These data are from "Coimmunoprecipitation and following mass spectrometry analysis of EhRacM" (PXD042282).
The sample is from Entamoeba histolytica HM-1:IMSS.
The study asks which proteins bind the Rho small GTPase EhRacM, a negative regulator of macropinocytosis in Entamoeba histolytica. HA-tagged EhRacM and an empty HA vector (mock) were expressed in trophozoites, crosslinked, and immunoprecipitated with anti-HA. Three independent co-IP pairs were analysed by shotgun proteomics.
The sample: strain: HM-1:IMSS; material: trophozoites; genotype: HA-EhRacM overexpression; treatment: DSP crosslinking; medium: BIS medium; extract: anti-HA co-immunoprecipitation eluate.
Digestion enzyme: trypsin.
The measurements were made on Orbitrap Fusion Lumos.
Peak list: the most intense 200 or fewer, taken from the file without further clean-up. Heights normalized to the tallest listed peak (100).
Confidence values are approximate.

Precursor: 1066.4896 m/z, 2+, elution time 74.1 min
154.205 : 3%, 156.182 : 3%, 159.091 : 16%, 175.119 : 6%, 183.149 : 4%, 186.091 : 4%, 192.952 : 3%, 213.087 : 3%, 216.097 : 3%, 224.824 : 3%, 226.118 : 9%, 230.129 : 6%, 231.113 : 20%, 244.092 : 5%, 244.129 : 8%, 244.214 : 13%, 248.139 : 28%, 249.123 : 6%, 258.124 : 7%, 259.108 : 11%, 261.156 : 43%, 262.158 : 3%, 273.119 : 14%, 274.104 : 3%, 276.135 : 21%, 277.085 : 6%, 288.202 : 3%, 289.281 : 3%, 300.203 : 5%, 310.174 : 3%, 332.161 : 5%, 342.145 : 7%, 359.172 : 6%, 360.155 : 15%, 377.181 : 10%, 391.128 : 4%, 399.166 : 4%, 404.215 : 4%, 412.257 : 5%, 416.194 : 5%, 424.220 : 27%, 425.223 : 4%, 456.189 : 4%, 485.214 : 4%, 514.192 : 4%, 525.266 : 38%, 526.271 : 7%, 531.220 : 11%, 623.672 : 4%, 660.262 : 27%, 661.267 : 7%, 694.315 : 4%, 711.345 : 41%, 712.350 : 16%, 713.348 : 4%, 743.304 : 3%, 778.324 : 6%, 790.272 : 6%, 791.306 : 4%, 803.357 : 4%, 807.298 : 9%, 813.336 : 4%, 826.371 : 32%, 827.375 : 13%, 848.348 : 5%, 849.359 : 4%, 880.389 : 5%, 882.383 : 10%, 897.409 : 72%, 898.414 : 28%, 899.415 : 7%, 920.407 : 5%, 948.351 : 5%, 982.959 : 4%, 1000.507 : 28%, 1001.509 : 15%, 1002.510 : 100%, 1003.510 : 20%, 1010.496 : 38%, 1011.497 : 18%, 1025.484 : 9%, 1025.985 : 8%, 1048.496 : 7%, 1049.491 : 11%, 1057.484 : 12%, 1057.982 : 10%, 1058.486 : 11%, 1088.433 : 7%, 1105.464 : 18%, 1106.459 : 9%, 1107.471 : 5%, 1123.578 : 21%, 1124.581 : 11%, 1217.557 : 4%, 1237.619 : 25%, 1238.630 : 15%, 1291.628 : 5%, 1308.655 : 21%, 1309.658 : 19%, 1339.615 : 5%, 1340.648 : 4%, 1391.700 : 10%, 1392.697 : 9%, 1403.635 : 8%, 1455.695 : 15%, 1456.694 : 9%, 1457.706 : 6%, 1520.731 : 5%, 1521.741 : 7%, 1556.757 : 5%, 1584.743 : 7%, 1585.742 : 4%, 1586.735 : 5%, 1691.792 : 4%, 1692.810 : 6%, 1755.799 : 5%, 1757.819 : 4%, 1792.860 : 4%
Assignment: QFTGNEM[+15.9949]ANLIADWTYNK
Reliability: almost certain, 99%
Alternatives: n/a
Modifications: oxidation on M7
Formula: C94H138N24O31S
Mass error: -1.6 ppm
Matched intensity: 71%
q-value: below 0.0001
Source protein: Phosphoglucomutase/phosphomannomutase family protein (EHI_185280, C4M3Z6)
Position in protein: 329-346
Order not shown by the fragments: Q1-F2, G4-N5, N17-K18
Fragment annotation: y7 (897.409); y2 (261.156); y5 (711.345); y4 (525.266); y8 (1010.496); y6 (826.371); a2 (248.139); y7 isotope (898.414); b6-17 (660.262); y3 (424.220); y10 (1237.619); b2 (276.135); y9 (1123.578); y11 (1308.655); int(FT-18) (231.113); y11 isotope (1309.658); y8 isotope (1011.497); b10-17 (1105.464); imm. W (159.091); y5 isotope (712.350); y12 (1455.695); y10 isotope (1238.630); b3-17 (360.155); int(TGN) (273.119); y6 isotope (827.375); parent-18^2 (1057.484); b5-17 (531.220); y9 isotope (1124.581); b10-64 (1058.486); b2-17 (259.108); y12-64 (1391.700); b3 (377.181); parent-18^2 isotope (1057.982); b10-17 isotope (1106.459); y12-64 isotope (1392.697); y12 isotope (1456.694); b7-17 (807.298); y2-17 (244.129); b13-18 (1403.635); y13-64 isotope (1521.741); y13 (1584.743); b2-18 (258.124); y4 isotope (526.271); y7 2nd isotope (899.415); b6-17 isotope (661.267); int(EM[+15.9949]) (277.085); y15-64 isotope (1692.810); b3-18 (359.172); int(FT) (249.123); y12 2nd isotope (1457.706); y15 (1755.799); y16-17^2 (920.407); y11-17 (1291.628); y7-17 (880.389); int(ANLI) (412.257); b4-18 (416.194); y13-64 (1520.731); y13 2nd isotope (1586.735); int(NE) (244.092); b10-17 2nd isotope (1107.471); y3 isotope (425.223); b11-18 (1217.557); y13 isotope (1585.742); y15-64 (1691.792); int(NEM[+15.9949]) (391.128); y16-64 (1792.860); y5 2nd isotope (713.348); y5-17 (694.315); y2 isotope (262.158); int(NE-28) (216.097)